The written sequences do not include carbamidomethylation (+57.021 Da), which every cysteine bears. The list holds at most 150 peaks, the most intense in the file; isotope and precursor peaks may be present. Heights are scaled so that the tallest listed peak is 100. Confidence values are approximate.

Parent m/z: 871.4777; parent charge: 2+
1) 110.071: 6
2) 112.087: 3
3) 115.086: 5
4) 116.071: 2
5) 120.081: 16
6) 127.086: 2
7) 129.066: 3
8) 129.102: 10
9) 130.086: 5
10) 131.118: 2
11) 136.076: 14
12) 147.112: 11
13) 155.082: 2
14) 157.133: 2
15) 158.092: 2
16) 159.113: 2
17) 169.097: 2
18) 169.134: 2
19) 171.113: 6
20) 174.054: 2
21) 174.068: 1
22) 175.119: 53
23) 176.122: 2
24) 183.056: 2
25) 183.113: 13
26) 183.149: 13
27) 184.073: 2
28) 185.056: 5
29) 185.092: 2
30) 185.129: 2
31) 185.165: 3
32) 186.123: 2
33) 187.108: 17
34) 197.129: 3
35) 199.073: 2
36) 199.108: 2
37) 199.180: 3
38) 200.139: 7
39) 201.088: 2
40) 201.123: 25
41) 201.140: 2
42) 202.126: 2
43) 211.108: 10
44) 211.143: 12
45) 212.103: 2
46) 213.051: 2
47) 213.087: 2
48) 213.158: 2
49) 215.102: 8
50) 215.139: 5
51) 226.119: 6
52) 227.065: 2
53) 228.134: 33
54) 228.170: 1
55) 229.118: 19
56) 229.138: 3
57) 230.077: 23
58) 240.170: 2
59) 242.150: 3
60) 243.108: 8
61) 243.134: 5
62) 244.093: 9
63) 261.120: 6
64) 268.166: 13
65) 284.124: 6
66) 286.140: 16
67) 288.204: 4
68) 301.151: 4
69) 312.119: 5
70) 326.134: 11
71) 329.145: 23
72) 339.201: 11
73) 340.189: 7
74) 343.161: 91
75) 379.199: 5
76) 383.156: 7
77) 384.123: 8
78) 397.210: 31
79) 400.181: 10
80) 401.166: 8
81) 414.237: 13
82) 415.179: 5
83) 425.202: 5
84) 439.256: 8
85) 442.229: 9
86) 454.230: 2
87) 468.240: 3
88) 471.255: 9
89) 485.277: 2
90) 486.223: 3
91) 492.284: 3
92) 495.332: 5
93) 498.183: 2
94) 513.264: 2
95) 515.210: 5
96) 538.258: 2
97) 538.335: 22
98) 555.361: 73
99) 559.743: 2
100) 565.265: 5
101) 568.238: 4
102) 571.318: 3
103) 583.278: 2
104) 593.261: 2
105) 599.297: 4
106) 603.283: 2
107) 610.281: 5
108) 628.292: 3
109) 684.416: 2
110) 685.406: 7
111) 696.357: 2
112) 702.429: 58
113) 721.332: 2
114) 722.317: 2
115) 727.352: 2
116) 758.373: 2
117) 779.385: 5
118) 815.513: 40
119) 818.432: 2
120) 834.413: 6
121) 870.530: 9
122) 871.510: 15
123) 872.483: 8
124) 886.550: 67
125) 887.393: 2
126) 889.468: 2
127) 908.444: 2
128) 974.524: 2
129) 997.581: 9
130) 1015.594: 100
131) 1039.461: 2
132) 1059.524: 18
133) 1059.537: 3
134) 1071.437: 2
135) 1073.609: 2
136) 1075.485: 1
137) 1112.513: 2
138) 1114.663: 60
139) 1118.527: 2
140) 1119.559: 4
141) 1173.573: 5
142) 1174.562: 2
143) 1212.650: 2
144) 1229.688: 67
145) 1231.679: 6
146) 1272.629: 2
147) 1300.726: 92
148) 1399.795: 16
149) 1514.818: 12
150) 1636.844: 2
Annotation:
175.12: y1 +R
288.20: y2 +L
555.36: y5 +PGL
702.43: y6 +F
815.51: y7 +L
886.55: y8 +A
1015.59: y9 +E
1114.66: y10 +V
1229.69: y11 +D
1300.73: y12 +A
1399.80: y13 +V
1514.82: y14 +D
228.13: b2 +LN
343.16: b3 +D
442.23: b4 +V
513.26: b5 +A
628.29: b6 +D
158.09: y1-17
538.34: y5-17
685.41: y6-17
997.58: y9-18
211.11: b2-17
326.13: b3-17
425.20: b4-17
610.28: b6-18
200.14: a2
414.24: a4
127.09: int(PG-28)
155.08: int(PG)
157.13: int(AL-28)
171.11: int(VA)
185.13: int(AL)
187.11: int(DV-28)
201.09: int(EA)
201.12: int(VE-28)
215.10: int(DV)
229.12: int(VE)
230.08: int(ND)
268.17: int(PGL)
286.14: int(DVA)
329.15: int(NDV)
400.18: int(NDVA)
401.17: int(DVAD)
415.18: int(ADVE)
112.09: immonium R-17
120.08: immonium F
176.12: y1 isotope
201.14: a2 isotope
202.13: int(VE-28) isotope
229.14: b2 isotope
Sequence: LNDVADVEALFPGLLR, probability 99%
Elemental formula: C79H128N20O24
Calculated monoisotopic mass: 1740.9410 Da
Mass error: -0.1 ppm
Share of listed intensity explained: 70%
Taxon: Spodoptera frugiperda
Residues whose order the peaks leave open: L1-N2, P12-L14

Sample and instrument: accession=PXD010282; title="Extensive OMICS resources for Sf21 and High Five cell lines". Species in the dataset: Spodoptera frugiperda and Trichoplusia ni. Recorded for this sample: strain: Sf21; material: cells; extract: tryptic peptides, high pH reversed-phase prefractionated; method: MaxQuant Andromeda peak list, HCD FTMS. Enzymatic digestion was performed using trypsin. Multiply charged fragments may be listed at their singly charged m/z, since the data were charge-deconvoluted.